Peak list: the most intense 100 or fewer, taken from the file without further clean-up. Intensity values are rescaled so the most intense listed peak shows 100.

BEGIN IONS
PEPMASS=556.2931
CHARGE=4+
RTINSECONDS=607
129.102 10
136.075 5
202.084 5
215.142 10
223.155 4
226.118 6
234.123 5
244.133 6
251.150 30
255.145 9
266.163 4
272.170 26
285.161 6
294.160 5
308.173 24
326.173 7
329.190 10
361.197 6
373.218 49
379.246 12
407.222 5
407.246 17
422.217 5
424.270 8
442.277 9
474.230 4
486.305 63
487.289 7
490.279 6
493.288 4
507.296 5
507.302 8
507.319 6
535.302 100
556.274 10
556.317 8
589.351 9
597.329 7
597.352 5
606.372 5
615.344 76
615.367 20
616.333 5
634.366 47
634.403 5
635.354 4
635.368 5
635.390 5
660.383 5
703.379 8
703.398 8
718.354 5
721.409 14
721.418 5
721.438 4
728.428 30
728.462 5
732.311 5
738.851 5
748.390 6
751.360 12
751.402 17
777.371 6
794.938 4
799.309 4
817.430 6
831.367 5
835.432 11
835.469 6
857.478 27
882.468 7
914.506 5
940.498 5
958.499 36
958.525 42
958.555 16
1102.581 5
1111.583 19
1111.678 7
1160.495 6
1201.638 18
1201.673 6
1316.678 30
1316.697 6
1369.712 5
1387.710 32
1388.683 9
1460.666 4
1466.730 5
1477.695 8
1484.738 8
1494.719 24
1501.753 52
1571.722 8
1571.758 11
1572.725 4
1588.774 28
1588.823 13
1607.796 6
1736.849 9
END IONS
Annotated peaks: 272.170 (y2 +PR) | 373.218 (y3 +T) | 486.305 (y4 +I) | 615.344 (y5 +E) | 728.428 (y6 +I) | 857.478 (y7 +E) | 958.525 (y8 +T) | 1201.638 (y10 +DK) | 1316.678 (y11 +D) | 1387.710 (y12 +A) | 1501.753 (y13 +N) | 1588.774 (y14 +S) | 251.150 (b2 +LH) | 308.173 (b3 +G) | 407.246 (b4 +V) | 535.302 (b5 +Q) | 634.366 (b6 +V) | 721.409 (b7 +S) | 361.197 (b7^2) | 835.432 (b8 +N) | 422.217 (b12^3) | 1494.719 (b14 +TE) | 1607.796 (b15 +I) | 1736.849 (b16 +E) | 255.145 (y2-NH3) | 597.329 (y5-H2O) | 940.498 (y8-H2O) | 1369.712 (y12-H2O) | 1484.738 (y13-NH3) | 1571.758 (y14-NH3) | 703.398 (b7-H2O) | 817.430 (b8-H2O) | 1477.695 (b14-NH3) | 738.851 (b14-H2O^2) | 223.155 (a2) | 379.246 (a4) | 507.302 (a5) | 606.372 (a6) | 1466.730 (a14) | 202.084 (int. SN) | 635.368 (b6 M+1)
Possible peptides:
- LHGVQVSNADDKTEIEITPR 99%
PTMs: none
Theoretical neutral mass: 2221.1339 Da
Backbone bonds with an ion: 16 of 19
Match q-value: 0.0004
Residues the ladder does not order: L1-H2, D11-K12, P19-R20

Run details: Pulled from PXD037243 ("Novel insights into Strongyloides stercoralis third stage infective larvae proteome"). Derived from Strongyloides stercoralis. Sample details: material: infective third-stage larvae (iL3); time: 3 days agar plate culture; extract: RapiGest SF in TEAB lysate, tryptic digest. Enzyme used for proteolysis: trypsin. Acquired on TripleTOF 5600.